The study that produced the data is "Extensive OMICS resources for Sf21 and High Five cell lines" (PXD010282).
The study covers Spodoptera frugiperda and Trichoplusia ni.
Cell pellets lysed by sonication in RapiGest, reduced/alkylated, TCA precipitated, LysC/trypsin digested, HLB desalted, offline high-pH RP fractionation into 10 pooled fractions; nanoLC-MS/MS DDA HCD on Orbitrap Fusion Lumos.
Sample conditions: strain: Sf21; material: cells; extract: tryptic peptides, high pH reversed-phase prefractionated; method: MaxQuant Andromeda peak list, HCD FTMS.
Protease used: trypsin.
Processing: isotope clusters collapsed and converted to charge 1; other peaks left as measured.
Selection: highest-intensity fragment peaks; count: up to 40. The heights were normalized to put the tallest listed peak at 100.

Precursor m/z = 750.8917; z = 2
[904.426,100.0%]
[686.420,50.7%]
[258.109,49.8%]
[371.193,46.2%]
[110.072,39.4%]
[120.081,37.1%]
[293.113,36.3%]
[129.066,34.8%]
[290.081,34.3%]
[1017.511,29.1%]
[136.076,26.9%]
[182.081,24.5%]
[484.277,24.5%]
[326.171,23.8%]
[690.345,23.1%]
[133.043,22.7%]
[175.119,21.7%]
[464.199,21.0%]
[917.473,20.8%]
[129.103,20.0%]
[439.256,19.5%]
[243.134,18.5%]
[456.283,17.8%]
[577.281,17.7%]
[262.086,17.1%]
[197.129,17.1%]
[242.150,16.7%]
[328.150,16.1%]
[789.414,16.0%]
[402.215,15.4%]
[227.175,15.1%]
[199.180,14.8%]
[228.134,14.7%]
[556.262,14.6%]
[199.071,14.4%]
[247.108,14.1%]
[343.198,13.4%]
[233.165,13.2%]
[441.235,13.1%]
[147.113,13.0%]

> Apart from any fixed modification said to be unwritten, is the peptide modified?
None.

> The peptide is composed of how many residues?
14 residues in total.

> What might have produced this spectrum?
GAELLIPTEIDSDK, confident, 99%

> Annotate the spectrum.
| m/z | ion |
|---|---|
| 129.066 | b2 |
| 129.103 | y1-H2O |
| 147.113 | y1 |
| 258.109 | b3 |
| 328.150 | internal PTE |
| 343.198 | a4 |
| 371.193 | b4 |
| 441.235 | internal IPTE |
| 456.283 | a5 |
| 464.199 | y4 |
| 484.277 | b5 |
| 556.262 | internal PTEID |
| 577.281 | y5 |
| 904.426 | y8 |
| 1017.511 | y9 |

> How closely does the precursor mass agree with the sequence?
The error is -2.0 ppm, given a calculated m/z of 750.8932.